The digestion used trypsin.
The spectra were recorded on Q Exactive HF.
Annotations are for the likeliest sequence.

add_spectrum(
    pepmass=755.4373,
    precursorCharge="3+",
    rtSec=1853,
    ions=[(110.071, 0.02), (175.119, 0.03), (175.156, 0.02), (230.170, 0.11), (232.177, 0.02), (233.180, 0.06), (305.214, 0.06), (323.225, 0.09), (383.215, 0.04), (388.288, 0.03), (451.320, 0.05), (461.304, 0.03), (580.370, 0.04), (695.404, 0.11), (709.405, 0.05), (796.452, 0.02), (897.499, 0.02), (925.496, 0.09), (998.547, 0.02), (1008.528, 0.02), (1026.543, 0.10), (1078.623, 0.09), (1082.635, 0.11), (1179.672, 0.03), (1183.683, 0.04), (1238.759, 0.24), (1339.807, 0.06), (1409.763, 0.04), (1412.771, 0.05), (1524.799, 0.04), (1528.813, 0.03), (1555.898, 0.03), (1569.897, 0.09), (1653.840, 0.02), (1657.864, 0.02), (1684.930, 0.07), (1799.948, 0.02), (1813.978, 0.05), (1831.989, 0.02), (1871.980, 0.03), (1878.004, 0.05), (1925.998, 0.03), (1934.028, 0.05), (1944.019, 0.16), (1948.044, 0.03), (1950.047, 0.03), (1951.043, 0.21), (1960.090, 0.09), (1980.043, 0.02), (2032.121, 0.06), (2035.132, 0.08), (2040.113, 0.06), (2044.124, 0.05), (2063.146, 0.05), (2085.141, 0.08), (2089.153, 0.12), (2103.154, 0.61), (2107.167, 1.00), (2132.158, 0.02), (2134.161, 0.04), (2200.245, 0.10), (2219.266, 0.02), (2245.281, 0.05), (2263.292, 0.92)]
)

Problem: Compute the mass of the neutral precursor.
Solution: M = (m/z − 1.00728) × 3 = 2263.290 Da.

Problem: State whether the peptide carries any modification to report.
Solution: Yes. The peptide carries the following: a TMTpro tag on K2, a TMTpro tag on K8 and a TMTpro tag on K11.

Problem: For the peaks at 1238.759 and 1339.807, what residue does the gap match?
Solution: The distance between the peaks is 101.048, which fits the residue mass of threonine (T), 101.048.

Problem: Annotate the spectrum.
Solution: 305.214 intact tag, 451.320 y1, 695.404 b3, 709.405 y3, 796.452 b4, 897.499 a5, 925.496 b5, 998.547 a6, 1008.528 b6-H2O, 1026.543 b6, 1238.759 y5, 1339.807 y6, 1555.898 b8, 1569.897 y8, 1684.930 b9, 1813.978 b10

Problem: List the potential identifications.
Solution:
  FK[+304.2071]DTETPK[+304.2071]EEK[+304.2071] (prob. 0.99)

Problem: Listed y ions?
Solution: y1, y3, y5, y6 and y8.

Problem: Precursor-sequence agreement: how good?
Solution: Calculated m/z 755.4367 implies an error of +0.8 ppm.

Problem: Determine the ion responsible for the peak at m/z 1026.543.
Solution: Assignment for m/z 1026.543: b6, i.e. the first 6 residues (FKDTET), charge 1+.

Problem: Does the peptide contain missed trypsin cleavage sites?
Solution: 2 left uncut: after K2 and K8.